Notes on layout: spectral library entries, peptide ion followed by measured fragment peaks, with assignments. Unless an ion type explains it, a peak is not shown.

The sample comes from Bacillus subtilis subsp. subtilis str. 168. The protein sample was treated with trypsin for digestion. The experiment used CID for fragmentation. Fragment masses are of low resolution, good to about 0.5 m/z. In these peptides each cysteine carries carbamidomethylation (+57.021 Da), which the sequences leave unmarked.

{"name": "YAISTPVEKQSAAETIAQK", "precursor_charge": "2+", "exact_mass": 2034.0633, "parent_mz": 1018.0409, "MZ": [1499.89, 1500.89, 844.70, 750.43, 1174.71, 801.15, 918.57, 1303.77, 900.93, 346.18, 1046.59, 1690.07, 560.37, 1175.67, 760.53, 1760.98, 1304.74, 689.36, 831.49, 1482.91, 1475.89, 1204.76, 1690.93, 1481.93, 1117.70, 1601.07, 919.66], "int": [1000, 531, 423, 390, 337, 301, 227, 225, 213, 170, 167, 157, 148, 141, 120, 109, 99, 92, 91, 89, 87, 86, 86, 85, 84, 83, 80], "label": ["y14", "y14 M+1", "y16^2", "y14^2", "y11", "y15^2", "y9", "y12", "y17^2", "y3", "y10", "b16", "y5", "y11 M+1", "y7", "b17", "y12 M+1", "y6", "y8", "y14-NH3", "b14", "b11", "b16 M+1", "y14-H2O", "b10", "y15", "y9 M+1"]}
Reliability: secure, 99%

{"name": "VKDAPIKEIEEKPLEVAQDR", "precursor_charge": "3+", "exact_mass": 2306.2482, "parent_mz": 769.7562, "MZ": [927.52, 947.80, 928.54, 1040.51, 983.33, 691.08, 717.38, 656.09, 588.40, 752.49, 1252.72, 464.33, 860.80, 714.00, 343.19, 592.97, 1253.69, 1123.67, 627.06, 489.24, 753.38, 1124.71, 830.47, 694.43, 739.43, 842.85], "int": [1000, 412, 410, 393, 356, 338, 173, 149, 148, 142, 141, 135, 119, 117, 106, 103, 102, 93, 86, 83, 76, 73, 72, 72, 67, 65], "label": ["y8", "y16^2", "y8 M+1", "y18^2", "y17^2", "b12^2", "y6", "y17^3", "y5", "b7", "b11", "y8^2", "b15^2", "y12^2", "b3", "y10^2", "b11 M+1", "b10", "b11^2", "y4", "b7 M+1", "b10 M+1", "y7", "y18^3", "b13^2", "y14^2"]}
Reliability: secure, 99%

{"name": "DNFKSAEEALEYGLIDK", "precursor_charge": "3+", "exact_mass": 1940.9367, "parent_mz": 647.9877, "MZ": [708.44, 837.51, 617.92, 545.35, 553.34, 992.46, 496.79, 699.55, 784.32, 727.84, 840.90, 838.54, 898.75, 488.43, 950.71, 709.52, 993.47, 921.48, 375.22, 544.54, 857.13], "int": [1000, 882, 855, 731, 661, 504, 471, 383, 383, 281, 276, 255, 238, 222, 210, 210, 172, 168, 166, 139, 130], "label": ["y6", "y7", "b11^2", "y5", "b10^2", "b9", "b9^2", "b12^2", "b14^2", "b13^2", "b15^2", "y7 M+1", "b16^2", "y4", "y8", "y6 M+1", "b9 M+1", "b8", "y3", "b10-H2O^2", "y15^2"]}
Reliability: secure, 99%

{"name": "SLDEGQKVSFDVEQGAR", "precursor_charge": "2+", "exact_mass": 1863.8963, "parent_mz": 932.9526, "MZ": [1008.53, 1107.63, 1009.53, 659.39, 857.50, 775.61, 1108.62, 1235.76, 1206.63, 921.53, 774.37, 833.25, 839.55, 858.49, 660.47, 1236.74, 560.31, 1207.73, 710.98, 431.22, 923.85, 758.52, 630.31, 922.59, 612.39, 1434.80, 413.33], "int": [1000, 523, 488, 419, 378, 372, 271, 244, 206, 188, 179, 158, 127, 123, 107, 103, 102, 101, 97, 91, 84, 82, 76, 73, 72, 64, 63], "label": ["y9", "y10", "y9 M+1", "y6", "b8", "y14^2", "y10 M+1", "y11", "b11", "y8", "y7", "y15^2", "b8-H2O", "b8 M+1", "y6 M+1", "y11 M+1", "y5", "b11 M+1", "y13^2", "y4", "p-H2O^2", "b7", "b6", "y8 M+1", "b6-H2O", "b13", "y4-H2O"]}
Reliability: secure, 99%

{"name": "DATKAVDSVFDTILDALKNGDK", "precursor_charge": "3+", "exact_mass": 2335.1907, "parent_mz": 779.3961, "MZ": [961.31, 925.75, 973.57, 818.67, 860.49, 876.24, 683.93, 717.64, 974.57, 625.96, 1095.99, 1025.32, 701.35, 745.49, 487.36, 861.46, 594.41, 887.56, 674.40, 561.37, 433.19, 586.46, 1232.63, 617.03, 746.61, 725.72, 1187.83], "int": [1000, 473, 379, 365, 324, 302, 241, 212, 179, 178, 162, 146, 146, 142, 141, 129, 123, 123, 110, 106, 101, 100, 94, 94, 81, 78, 74], "label": ["y18^2", "y17^2", "y9", "y15^2", "y8", "y16^2", "y19^3", "y20^3", "y9 M+1", "b12^2", "b21^2", "y19^2", "b7", "y7", "b5 or y9^2", "y8 M+1", "y11^2", "b9", "y6", "y5", "y4", "b6", "b12-H2O", "b12-H2O^2", "y7 M+1", "y13^2", "y11"]}
Reliability: secure, 99%

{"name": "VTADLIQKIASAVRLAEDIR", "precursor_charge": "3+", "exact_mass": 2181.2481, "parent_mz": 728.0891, "MZ": [948.35, 288.20, 991.93, 898.72, 842.33, 661.62, 785.72, 695.28, 956.36, 599.66, 826.17], "int": [1000, 174, 104, 81, 77, 77, 67, 61, 44, 22, 21], "label": ["b18^2", "y2", "y18^2", "y16^2", "y15^2", "y18^3", "y14^2", "y19^3", "y17^2", "y16^3", "b16^2"]}
Reliability: secure, 99%